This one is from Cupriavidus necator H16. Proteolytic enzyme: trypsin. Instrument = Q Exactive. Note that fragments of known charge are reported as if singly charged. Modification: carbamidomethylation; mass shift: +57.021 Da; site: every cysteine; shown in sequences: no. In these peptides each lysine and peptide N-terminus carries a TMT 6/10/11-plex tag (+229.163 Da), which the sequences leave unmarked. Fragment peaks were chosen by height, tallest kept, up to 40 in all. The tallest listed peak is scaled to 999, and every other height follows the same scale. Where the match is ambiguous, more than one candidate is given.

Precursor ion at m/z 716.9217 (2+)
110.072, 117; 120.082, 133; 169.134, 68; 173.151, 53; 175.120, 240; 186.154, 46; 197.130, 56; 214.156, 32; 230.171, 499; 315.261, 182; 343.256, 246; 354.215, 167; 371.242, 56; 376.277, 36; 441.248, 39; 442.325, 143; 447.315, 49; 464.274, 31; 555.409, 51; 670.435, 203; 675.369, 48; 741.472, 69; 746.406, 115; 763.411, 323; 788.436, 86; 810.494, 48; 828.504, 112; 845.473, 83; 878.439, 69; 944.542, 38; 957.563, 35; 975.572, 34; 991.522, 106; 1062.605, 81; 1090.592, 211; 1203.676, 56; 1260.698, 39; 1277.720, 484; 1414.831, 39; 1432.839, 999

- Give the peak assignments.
  175.120 = y(1), 371.242 = y(3), 763.411 = y(7), 878.439 = y(8), 991.522 = y(9), 1090.592 = y(10), 343.256 = b(1), 442.325 = b(2), 555.409 = b(3), 670.435 = b(4), 741.472 = b(5), 828.504 = b(6), 975.572 = b(7), 1062.605 = b(8), 354.215 = y(3)-NH3, 441.248 = y(4)-NH3, 810.494 = b(6)-H2O, 957.563 = b(7)-H2O, 315.261 = a(1), 1432.839 = precursor, 169.134 = int PV-CO, 197.130 = int PV, 120.082 = immonium F, 230.171 = intact tag

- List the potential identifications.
  IVLDASFSPVR
ID confidence: 99%
Runners-up: none

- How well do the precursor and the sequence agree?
  The calculated m/z equals 716.9217; accordingly, the error equals 0.0 ppm.

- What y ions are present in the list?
  y1, y3, y7, y8, y9 and y10.